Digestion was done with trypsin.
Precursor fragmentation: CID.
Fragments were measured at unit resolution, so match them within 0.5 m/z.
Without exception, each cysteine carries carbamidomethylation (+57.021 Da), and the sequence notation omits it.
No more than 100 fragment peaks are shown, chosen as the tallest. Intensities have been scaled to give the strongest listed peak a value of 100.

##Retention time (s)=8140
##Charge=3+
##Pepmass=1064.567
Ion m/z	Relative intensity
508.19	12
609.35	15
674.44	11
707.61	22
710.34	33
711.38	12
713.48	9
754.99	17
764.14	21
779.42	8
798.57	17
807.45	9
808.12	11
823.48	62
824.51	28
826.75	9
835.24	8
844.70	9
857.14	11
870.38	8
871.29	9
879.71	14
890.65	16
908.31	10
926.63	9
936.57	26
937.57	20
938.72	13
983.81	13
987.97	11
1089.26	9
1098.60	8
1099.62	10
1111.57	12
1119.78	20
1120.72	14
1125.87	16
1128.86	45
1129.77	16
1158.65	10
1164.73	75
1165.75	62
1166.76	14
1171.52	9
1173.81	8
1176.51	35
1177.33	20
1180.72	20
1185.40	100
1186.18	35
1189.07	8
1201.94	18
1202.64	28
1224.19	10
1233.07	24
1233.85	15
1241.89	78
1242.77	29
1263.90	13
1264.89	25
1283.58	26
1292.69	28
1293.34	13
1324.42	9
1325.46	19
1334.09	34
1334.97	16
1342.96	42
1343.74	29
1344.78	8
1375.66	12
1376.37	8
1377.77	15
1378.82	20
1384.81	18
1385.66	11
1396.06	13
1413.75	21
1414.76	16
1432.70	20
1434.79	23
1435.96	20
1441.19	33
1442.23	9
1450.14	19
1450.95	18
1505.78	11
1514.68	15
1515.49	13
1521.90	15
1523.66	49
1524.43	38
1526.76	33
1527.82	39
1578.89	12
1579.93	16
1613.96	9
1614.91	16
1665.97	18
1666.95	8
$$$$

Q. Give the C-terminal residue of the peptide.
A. That is lysine (K).

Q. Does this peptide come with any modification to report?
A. Modifications to report: none.

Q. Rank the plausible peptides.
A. TATQAIQDLRDEALSGSGNVDLLLTTTIFK
Chance of being right: 99%

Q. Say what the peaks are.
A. b23^2 at 1185.40, b24^2 at 1241.89, y10 at 1164.73, y10+i at 1165.75, y7 at 823.48, b29^2 at 1523.66, b22^2 at 1128.86, b26^2 at 1342.96, y6 at 710.34, b14 at 1526.76, y7+i at 824.51, y8 at 936.57, y13 at 1434.79, b13 at 1413.75, y13+i at 1435.96, y8+i at 937.57, y16 at 1665.97, b15-H2O^2 at 798.57, y21^2 at 1125.87, b13+i at 1414.76, y14 at 1521.90, y5 at 609.35, y12 at 1377.77, b17^2 at 879.71, y4 at 508.19, y15 at 1578.89, y6+i at 711.38, b15^2 at 807.45, y16+i at 1666.95, b10 at 1098.60

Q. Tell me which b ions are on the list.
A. b10, b13, b14, b15, b17, b22, b23, b24, b26 and b29.